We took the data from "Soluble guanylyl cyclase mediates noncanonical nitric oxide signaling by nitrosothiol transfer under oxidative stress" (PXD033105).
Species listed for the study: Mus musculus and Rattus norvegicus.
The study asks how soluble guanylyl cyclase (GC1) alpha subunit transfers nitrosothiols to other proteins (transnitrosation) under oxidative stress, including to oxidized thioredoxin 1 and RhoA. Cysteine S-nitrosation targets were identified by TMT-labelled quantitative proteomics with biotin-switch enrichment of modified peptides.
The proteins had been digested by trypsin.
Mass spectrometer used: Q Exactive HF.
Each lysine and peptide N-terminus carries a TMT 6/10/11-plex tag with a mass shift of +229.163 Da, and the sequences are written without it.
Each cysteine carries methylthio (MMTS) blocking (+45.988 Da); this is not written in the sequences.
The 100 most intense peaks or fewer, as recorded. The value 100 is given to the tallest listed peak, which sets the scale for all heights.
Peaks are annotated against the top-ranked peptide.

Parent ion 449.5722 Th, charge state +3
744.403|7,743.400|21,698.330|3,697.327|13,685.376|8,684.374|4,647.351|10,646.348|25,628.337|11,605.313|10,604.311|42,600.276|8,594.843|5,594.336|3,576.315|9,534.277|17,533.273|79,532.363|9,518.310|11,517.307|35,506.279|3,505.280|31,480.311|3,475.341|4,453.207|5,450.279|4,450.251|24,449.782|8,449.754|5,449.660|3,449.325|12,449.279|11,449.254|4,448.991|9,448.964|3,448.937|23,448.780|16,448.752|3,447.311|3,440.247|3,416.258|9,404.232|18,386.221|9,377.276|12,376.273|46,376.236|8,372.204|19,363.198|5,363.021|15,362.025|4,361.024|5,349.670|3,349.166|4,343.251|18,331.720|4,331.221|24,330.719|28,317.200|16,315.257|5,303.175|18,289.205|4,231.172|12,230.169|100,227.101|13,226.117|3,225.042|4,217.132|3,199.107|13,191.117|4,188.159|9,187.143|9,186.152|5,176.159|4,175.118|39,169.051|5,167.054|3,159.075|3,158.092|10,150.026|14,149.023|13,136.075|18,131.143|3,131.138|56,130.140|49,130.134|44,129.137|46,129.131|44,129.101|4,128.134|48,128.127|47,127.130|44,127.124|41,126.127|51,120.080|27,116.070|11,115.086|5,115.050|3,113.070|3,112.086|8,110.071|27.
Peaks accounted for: y1 175.118; y2 303.175; y3 416.258; y4 517.307; y5 646.348; y6 743.400; y6++ 372.204; b1 317.200; b2 404.232; b3 533.273; b4 604.311; y1-NH3 158.092; y5-H2O 628.337; y6-H2O++ 363.198; b2-H2O 386.221; a1 289.205; a2 376.236; a3 505.280; a4 576.315; int PE-CO 199.107; int PE 227.101; imm R-NH3 112.086; tag ion 230.169; reporter 126.127; reporter 127.124; reporter 127.130; reporter 128.127; reporter 128.134; reporter 129.131; reporter 129.137; reporter 130.134; reporter 130.140; reporter 131.138; reporter 131.143; tag ion M+1 231.172; a3 M+1 506.279; y4 M+1 518.310; b3 M+1 534.277; b4 M+1 605.313; y5 M+1 647.351; y6 M+1 744.403
Suggested sequence: SSEAPETLQR, 0.99
Modified residues: only the fixed ones; Chemical formula: C53[13C]4H96N15[15N]O21; Calculated mass: 1345.7040 Da; Mass error: -6.9 ppm; Matched intensity: 67%; Bonds covered: 9 of 9; Protein match: Threonine--tRNA ligase, mitochondrial (Tars2, Q68FW7); Protein positions: 271-280; Organism: Rattus norvegicus